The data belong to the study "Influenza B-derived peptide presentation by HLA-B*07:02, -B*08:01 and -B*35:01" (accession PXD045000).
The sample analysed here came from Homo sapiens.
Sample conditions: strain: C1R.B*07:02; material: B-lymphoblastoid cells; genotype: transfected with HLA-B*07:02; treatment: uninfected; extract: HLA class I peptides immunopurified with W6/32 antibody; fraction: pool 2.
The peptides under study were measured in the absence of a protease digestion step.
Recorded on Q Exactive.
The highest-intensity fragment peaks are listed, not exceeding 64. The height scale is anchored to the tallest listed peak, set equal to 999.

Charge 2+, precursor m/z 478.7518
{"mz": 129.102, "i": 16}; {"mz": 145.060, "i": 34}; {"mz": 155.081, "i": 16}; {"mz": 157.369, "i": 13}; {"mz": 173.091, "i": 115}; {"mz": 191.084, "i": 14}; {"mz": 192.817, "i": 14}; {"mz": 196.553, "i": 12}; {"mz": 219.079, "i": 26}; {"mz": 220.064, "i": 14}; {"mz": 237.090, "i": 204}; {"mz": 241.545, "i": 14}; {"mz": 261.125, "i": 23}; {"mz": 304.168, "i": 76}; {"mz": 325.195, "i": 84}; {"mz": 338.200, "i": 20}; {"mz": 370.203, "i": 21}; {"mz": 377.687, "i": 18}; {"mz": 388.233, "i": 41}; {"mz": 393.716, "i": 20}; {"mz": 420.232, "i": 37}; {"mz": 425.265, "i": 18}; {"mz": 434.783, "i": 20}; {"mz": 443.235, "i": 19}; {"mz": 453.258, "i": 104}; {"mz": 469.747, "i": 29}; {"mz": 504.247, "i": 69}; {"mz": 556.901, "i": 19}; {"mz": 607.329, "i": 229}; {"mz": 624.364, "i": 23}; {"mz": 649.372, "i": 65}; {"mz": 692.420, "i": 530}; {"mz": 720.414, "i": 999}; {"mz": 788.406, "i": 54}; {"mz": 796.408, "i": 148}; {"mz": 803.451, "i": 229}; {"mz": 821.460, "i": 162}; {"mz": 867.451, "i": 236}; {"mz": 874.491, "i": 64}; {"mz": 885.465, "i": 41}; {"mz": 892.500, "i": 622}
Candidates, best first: {"APRQPGLM(+15.99)A": "confident, 99%"}
Chemical formula: C40H69N13O12S; Mass error: -2.0 ppm; Share of listed intensity explained: 72%; Bonds covered: 7 of 8; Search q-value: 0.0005; Measured neutral mass: 955.489 Da; Order not shown by the fragments: P5-G6
Matched peaks:
{"mz": 129.102, "i": 16} = ?; {"mz": 145.060, "i": 34} = ?; {"mz": 155.081, "i": 16} = internal PG; {"mz": 157.369, "i": 13} = ?; {"mz": 173.091, "i": 115} = y2-CH4SO; {"mz": 191.084, "i": 14} = ?; {"mz": 192.817, "i": 14} = ?; {"mz": 196.553, "i": 12} = ?; {"mz": 219.079, "i": 26} = y2-H2O; {"mz": 220.064, "i": 14} = ?; {"mz": 237.090, "i": 204} = y2; {"mz": 241.545, "i": 14} = ?; {"mz": 261.125, "i": 23} = internal LM(+15.99); {"mz": 304.168, "i": 76} = b6++; {"mz": 325.195, "i": 84} = b3; {"mz": 338.200, "i": 20} = ?; {"mz": 370.203, "i": 21} = ?; {"mz": 377.687, "i": 18} = ?; {"mz": 388.233, "i": 41} = ?; {"mz": 393.716, "i": 20} = ?; {"mz": 420.232, "i": 37} = ?; {"mz": 425.265, "i": 18} = ?; {"mz": 434.783, "i": 20} = ?; {"mz": 443.235, "i": 19} = y8++; {"mz": 453.258, "i": 104} = b4; {"mz": 469.747, "i": 29} = parent-H2O++; {"mz": 504.247, "i": 69} = y5; {"mz": 556.901, "i": 19} = ?; {"mz": 607.329, "i": 229} = b6; {"mz": 624.364, "i": 23} = ?; {"mz": 649.372, "i": 65} = ?; {"mz": 692.420, "i": 530} = a7; {"mz": 720.414, "i": 999} = b7; {"mz": 788.406, "i": 54} = y7; {"mz": 796.408, "i": 148} = ?; {"mz": 803.451, "i": 229} = b8-CH4SO; {"mz": 821.460, "i": 162} = y8-CH4SO; {"mz": 867.451, "i": 236} = b8; {"mz": 874.491, "i": 64} = ?; {"mz": 885.465, "i": 41} = y8; {"mz": 892.500, "i": 622} = ?